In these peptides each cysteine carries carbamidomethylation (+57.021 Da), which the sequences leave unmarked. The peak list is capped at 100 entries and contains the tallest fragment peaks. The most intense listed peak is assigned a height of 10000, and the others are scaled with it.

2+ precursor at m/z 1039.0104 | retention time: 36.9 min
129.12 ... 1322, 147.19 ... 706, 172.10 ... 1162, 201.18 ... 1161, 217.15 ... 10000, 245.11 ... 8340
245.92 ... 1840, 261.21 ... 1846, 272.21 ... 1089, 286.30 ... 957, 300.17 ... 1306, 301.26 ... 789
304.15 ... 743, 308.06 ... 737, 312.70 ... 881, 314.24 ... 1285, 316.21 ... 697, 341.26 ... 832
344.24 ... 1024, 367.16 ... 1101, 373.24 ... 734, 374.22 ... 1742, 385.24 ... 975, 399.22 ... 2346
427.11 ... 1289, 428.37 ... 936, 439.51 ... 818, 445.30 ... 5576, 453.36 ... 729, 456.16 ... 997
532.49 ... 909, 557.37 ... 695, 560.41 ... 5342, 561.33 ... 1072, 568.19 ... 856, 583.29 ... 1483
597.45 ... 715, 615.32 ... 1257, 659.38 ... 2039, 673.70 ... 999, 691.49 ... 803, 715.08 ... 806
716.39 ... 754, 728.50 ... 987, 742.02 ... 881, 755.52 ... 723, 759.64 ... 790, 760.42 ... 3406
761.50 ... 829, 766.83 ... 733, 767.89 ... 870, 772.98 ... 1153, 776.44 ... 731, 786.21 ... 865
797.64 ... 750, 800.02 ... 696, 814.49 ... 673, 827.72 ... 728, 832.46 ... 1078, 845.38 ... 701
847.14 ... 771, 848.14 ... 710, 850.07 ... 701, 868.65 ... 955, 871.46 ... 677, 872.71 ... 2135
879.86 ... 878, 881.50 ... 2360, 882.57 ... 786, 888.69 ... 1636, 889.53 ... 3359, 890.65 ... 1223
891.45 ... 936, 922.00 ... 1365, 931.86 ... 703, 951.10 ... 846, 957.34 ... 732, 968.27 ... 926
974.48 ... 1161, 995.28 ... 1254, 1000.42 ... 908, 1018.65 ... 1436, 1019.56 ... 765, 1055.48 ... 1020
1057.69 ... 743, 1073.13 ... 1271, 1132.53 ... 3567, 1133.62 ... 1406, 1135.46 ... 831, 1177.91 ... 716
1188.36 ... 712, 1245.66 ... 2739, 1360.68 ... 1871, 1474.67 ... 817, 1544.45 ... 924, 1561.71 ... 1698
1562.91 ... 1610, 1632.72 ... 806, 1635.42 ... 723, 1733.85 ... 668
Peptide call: MIVTASNDLNEETVDALNK
Match confidence: 0.99
Other possibilities: none close
PTMs: none
Calculated monoisotopic mass: 2076.0045 Da
Error: +0.8 ppm
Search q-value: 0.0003
Residues whose order the peaks leave open: M1-I2, T4-A5, D15-A16
Ions assigned:
y1: 147.19
y2: 261.21
y3: 374.22
y5: 560.41
y6: 659.38
y7: 760.42
y8: 889.53
y9: 1018.65
y10: 1132.53
y11: 1245.66
y12: 1360.68
y13: 1474.67
y14: 1561.71
y16: 1733.85
b2: 245.11
b3: 344.24
b8: 832.46
y1-H2O: 129.12
y8-H2O: 871.46
b8-H2O: 814.49
a2: 217.15
a3: 316.21
y4 or b4: 445.30
b15 or y15: 1632.72
y5 13C: 561.33
y7 13C: 761.50
y8 13C: 890.65
y9 13C: 1019.56
y10 13C: 1133.62
y14 13C: 1562.91

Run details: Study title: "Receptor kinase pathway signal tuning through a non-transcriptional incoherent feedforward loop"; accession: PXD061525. In terms of species, the sample is from Arabidopsis thaliana. Enzyme: trypsin. Instrument for these spectra: Orbitrap Fusion. Fragment masses are of low resolution, good to about 0.5 m/z.